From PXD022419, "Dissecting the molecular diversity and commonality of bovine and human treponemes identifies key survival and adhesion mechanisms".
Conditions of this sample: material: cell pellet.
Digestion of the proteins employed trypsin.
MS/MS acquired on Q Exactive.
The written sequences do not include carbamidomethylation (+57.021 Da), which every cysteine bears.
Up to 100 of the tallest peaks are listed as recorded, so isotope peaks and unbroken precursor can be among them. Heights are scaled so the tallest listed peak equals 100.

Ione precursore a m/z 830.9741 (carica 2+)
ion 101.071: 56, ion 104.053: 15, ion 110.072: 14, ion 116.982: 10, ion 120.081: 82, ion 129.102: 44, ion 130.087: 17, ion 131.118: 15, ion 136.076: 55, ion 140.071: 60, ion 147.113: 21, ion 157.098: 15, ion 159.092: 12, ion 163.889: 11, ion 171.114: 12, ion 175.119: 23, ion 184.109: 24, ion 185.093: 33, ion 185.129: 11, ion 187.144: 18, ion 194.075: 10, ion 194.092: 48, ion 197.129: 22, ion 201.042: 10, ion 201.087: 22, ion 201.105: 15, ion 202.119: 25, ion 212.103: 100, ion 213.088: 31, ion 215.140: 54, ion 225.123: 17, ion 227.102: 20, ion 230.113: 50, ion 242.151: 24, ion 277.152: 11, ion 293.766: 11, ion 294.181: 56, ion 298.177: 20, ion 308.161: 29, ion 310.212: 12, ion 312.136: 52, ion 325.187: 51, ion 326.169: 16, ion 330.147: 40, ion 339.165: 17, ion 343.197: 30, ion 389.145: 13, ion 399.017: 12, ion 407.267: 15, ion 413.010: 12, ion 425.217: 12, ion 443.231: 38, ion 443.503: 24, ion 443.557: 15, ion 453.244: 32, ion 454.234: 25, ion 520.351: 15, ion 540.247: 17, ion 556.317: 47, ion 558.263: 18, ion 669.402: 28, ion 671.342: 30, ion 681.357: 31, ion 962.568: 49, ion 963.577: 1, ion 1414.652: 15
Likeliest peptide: QTIQLDPMTLLIFK
Reliability: 99%
PTMs: none
Mass error: +4.0 ppm
Intensity explained: 61%
Backbone bonds with an ion: 7 of 13
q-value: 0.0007
Peak assignments: a1 101.071 | immonium M 104.053 | immonium F 120.081 | y1-H2O 129.102 | y1-NH3 130.087 | y1 147.113 | int TI-CO 187.144 | int TI-H2O 197.129 | a2 202.119 | b2-H2O 212.103 | b2-NH3 213.088 | int TI 215.140 | b2 230.113 | int IQ 242.151 | y2-NH3 277.152 | y2 294.181 | int PMT-H2O 312.136 | b3-H2O 325.187 | b3-NH3 326.169 | int PMT 330.147 | b3 343.197 | y3 407.267 | int PMTL 443.231 | b4-H2O 453.244 | b4-NH3 454.234 | y4 520.351 | int PMTLL 556.317 | int PMTLLI 669.402 | b6-H2O 681.357 | y8 962.568 | y8 13C 963.577